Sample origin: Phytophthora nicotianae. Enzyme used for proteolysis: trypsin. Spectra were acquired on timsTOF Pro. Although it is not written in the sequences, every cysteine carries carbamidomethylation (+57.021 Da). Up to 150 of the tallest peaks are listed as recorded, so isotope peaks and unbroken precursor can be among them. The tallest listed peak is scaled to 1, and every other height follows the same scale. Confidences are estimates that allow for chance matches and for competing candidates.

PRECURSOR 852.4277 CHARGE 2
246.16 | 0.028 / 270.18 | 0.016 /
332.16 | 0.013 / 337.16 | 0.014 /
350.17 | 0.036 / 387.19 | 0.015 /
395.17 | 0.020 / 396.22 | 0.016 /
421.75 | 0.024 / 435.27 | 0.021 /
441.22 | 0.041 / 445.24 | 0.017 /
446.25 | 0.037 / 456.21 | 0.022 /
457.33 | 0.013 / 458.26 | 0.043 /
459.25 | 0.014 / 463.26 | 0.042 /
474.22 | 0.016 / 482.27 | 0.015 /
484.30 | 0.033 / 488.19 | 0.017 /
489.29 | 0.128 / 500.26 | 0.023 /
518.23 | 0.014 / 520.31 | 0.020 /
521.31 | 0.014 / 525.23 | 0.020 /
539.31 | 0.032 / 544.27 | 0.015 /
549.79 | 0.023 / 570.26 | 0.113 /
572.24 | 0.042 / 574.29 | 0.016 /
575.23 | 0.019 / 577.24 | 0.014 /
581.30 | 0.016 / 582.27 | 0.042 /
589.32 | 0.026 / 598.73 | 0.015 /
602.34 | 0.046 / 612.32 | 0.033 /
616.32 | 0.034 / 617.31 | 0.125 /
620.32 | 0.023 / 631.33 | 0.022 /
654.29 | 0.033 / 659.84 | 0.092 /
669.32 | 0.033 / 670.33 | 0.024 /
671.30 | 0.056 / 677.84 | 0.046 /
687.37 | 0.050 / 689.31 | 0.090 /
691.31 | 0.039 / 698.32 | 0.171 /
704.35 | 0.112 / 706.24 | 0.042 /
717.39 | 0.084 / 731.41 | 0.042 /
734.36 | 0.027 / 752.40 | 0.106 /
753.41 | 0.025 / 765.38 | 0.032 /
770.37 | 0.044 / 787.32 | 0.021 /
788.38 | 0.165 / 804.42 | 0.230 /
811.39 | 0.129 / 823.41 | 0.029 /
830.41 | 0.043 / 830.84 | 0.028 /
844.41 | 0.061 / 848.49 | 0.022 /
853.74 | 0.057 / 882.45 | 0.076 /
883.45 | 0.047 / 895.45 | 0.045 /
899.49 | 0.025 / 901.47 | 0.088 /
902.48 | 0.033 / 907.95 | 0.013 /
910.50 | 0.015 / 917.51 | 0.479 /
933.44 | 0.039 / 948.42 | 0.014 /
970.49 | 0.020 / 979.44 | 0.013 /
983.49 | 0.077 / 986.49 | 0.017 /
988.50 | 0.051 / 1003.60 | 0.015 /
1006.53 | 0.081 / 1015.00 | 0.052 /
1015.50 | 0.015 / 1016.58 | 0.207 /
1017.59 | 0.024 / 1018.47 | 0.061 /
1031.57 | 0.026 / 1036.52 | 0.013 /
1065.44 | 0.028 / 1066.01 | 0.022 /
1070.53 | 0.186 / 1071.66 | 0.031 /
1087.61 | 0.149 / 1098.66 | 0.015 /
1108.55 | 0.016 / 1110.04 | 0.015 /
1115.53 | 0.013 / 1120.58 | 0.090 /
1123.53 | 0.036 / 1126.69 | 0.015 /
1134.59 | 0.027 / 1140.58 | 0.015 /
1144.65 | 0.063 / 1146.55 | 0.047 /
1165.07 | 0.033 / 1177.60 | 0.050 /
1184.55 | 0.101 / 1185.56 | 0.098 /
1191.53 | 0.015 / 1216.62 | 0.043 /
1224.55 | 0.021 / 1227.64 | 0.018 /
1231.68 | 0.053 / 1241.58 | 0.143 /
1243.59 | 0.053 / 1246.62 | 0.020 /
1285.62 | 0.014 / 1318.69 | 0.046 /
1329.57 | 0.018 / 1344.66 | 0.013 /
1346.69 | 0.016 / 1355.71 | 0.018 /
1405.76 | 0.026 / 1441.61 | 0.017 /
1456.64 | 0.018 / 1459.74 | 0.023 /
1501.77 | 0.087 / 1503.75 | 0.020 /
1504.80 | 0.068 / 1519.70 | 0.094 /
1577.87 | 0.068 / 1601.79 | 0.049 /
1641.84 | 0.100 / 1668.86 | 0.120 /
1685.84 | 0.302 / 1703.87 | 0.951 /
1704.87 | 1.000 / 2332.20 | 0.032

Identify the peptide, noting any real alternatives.
TTFIGNSTAIQEM[+15.9949]FK, probability 99%

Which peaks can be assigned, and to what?
441.22 = y3 +M[+15.9949]FK | 570.26 = y4 +E | 698.32 = y5 +Q | 811.39 = y6 +I | 882.45 = y7 +A | 983.49 = y8 +T | 1070.53 = y9 +S | 1184.55 = y10 +N | 1241.58 = y11 +G | 677.84 = y12++ +I | 1501.77 = y13 +F | 350.17 = b3 +TTF | 463.26 = b4 +I | 1006.53 = b10 | 1134.59 = b11 +Q | 1224.55 = y11-NH3 | 669.32 = y12-NH3++ | 332.16 = b3-H2O | 445.24 = b4-H2O | 616.32 = b6-H2O | 988.50 = b10-H2O | 1246.62 = b12-NH3 | 883.45 = y7 13C | 1185.56 = y10 13C